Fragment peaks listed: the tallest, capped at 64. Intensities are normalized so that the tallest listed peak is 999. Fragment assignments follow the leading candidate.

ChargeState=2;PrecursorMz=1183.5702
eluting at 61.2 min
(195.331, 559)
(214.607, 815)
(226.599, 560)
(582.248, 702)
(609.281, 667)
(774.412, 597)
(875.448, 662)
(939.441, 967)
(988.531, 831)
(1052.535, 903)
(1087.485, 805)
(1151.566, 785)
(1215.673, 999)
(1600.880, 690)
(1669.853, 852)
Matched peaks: 939.441 is y(8); 1052.535 is y(9) +I; 1669.853 is y(14); 582.248 is b(5); 875.448 is y(8)-64; 988.531 is y(9)-64; 1151.566 is precursor-64(2+)
Peptide matches:
#1 ESLHDDYNLNIITQTTSM(ox)VR	90%
Modified residues: oxidation on M18 | Molecular formula: C99H160N28O37S | Matched intensity: 50% | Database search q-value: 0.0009 | Taxon: Aspergillus brasiliensis | Order taken from the database: E1-D5, Y7-I11, T13-R20

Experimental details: The biological source of the sample is Aspergillus brasiliensis CBS 101740. Sample details: strain: CBS 101740; material: conidia; treatment: untreated control; dose: 0 J/cm2. Protein cleavage by trypsin. These spectra were measured on Q Exactive HF.